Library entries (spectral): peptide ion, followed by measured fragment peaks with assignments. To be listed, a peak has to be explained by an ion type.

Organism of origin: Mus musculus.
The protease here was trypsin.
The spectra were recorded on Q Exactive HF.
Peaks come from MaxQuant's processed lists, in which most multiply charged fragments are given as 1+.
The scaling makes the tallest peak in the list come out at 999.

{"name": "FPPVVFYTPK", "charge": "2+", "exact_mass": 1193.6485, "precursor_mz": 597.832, "ms2": [[147.113, 187, "y1"], [217.133, 491, "a2"], [226.155, 51, "y2-H2O"], [244.165, 187, "y2"], [245.128, 197, "b2"], [296.197, 76, "int PVV"], [345.212, 42, "y3"], [508.274, 40, "y4"], [606.329, 40, "int PVVFY"], [655.344, 53, "y5"], [707.377, 30, "int PVVFYT"], [754.414, 203, "y6"], [950.534, 999, "y8"], [1047.586, 725, "y9"]]}
Match probability: 99%